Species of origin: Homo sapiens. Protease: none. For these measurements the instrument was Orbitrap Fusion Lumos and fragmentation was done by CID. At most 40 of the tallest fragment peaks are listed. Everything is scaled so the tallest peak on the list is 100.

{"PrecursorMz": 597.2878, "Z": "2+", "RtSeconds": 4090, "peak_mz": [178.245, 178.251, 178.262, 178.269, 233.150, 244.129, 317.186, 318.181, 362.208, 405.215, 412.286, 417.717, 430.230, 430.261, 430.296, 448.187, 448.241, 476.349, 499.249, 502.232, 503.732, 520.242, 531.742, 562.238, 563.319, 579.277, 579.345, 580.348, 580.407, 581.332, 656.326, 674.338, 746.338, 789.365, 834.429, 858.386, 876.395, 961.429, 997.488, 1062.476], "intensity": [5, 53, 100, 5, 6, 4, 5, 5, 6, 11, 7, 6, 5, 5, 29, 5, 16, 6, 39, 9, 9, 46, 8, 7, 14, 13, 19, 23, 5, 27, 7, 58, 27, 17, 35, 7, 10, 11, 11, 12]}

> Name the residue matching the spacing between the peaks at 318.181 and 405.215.
The spacing comes out at 87.034. That corresponds to serine (S), residue mass 87.032.

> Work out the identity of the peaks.
* 233.150 = y2 +TL
* 448.241 = y4 +SQ
* 674.338 = y6 +PE
* 789.365 = y7 +D
* 876.395 = y8 +S
* 318.181 = b3 +GLF
* 405.215 = b4 +S
* 520.242 = b5 +D
* 746.338 = b7 +PE
* 961.429 = b9 +SQ
* 1062.476 = b10 +T
* 430.230 = y4-H2O
* 656.326 = y6-H2O
* 858.386 = y8-H2O
* 502.232 = b5-H2O

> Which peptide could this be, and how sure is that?
GLFSDPESQTL
Certainty: confident, 99%
Competing matches: none close

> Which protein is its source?
Ubiquitin carboxyl-terminal hydrolase 4 (USP4, Q13107), residues 73 to 83.

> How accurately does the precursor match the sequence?
The error is -0.1 ppm, given a calculated m/z of 597.2879.

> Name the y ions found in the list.
y2, y4, y6, y7 and y8.